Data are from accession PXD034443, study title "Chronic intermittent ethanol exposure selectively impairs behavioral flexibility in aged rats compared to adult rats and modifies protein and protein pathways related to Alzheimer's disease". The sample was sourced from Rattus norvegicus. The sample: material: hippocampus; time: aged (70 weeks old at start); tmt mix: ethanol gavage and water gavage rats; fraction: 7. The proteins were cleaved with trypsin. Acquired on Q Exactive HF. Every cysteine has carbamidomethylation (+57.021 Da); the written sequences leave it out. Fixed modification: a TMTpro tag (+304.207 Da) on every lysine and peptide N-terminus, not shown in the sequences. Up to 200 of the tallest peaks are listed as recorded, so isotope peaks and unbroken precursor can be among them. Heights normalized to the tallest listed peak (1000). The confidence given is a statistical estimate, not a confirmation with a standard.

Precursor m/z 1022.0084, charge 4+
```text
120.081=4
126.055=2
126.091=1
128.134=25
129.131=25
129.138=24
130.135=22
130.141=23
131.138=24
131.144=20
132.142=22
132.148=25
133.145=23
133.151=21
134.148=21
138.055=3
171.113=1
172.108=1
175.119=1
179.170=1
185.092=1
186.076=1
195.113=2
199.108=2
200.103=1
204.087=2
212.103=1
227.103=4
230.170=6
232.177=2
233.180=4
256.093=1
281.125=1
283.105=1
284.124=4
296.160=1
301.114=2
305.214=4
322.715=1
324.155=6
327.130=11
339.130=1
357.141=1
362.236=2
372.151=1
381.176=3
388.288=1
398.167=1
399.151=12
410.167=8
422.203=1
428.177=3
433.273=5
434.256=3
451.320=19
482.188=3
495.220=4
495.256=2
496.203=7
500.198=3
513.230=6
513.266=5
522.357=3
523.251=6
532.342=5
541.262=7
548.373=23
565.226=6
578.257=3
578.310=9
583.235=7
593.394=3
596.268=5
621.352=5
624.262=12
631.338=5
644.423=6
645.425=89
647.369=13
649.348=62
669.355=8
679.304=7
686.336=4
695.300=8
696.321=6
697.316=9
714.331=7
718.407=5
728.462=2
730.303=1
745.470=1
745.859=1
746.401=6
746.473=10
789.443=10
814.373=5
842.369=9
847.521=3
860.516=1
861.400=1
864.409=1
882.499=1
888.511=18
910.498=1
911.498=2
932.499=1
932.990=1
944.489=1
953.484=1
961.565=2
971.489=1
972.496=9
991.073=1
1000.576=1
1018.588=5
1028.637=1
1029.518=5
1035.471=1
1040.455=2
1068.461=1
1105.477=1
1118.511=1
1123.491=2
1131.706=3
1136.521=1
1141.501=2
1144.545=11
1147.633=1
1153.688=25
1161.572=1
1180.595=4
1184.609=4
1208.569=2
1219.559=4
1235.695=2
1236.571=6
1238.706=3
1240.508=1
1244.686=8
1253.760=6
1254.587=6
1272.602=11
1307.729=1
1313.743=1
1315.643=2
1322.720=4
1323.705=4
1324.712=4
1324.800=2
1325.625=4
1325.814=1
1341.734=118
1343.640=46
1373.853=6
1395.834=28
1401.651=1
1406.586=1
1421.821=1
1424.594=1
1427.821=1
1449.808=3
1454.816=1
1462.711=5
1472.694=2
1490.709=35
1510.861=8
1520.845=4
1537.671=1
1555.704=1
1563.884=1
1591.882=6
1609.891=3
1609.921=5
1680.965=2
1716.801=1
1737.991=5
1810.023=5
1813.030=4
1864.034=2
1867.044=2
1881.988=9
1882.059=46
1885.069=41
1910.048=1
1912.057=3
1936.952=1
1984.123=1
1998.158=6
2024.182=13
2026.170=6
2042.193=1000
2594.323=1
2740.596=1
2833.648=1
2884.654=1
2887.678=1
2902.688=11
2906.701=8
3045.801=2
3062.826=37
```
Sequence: EGSAPPEGDQAFPEGDTTLPGGDTLPPEGNTTPPK, 90%
Modifications: only the fixed ones
Chemical formula: C165[13C]14H276N40[15N]4O64
Calculated monoisotopic mass: 4084.0046 Da
Precursor mass error: -0.0 ppm
Cleavages seen: 23 of 34
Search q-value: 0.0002
Measured neutral mass: 4084.004 Da
Fragment matches: 120.081 F immonium; 128.134 reporter ion; 129.131 reporter ion; 129.138 reporter ion; 130.135 reporter ion; 130.141 reporter ion; 131.138 reporter ion; 131.144 reporter ion; 132.142 reporter ion; 132.148 reporter ion; 133.145 reporter ion; 133.151 reporter ion; 134.148 reporter ion; 212.103 PGG internal; 284.124 PEG internal; 296.160 TPP internal; 301.114 GDQ internal; 305.214 intact tag; 324.155 PPE internal; 327.130 PGGD internal; 372.151 GDQA internal; 381.176 PPEG internal; 398.167 PEGN internal; 399.151 PEGD internal; 428.177 PGGDT internal; 434.256 b1; 451.320 y1; 495.220 PPEGN internal; 496.203 PPEGD internal; 500.198 PEGDT internal; 541.262 PGGDTL internal; 548.373 y2; 578.310 b3; 596.268 PPEGNT internal; 621.352 a4; 624.262 PPEGDQ internal; 631.338 b4-H2O; 645.425 y3; 649.348 b4; 718.407 a5; 728.462 y4-H2O; 746.401 b5; 746.473 y4; 847.521 y5; 932.499 y16-H2O^2+; 961.565 y6; 972.496 b7; 1000.576 y7-H2O; 1018.588 y7; 1029.518 b8; 1144.545 b9; 1147.633 y8; 1244.686 y9; 1254.587 b10-H2O; 1272.602 b10; 1315.643 a11; 1324.712 y10-NH3; 1325.625 b11-H2O; 1341.734 y10; 1343.640 b11; 1454.816 y11; 1462.711 a12; 1472.694 b12-H2O; 1490.709 b12; 1716.801 b14; 1881.988 y16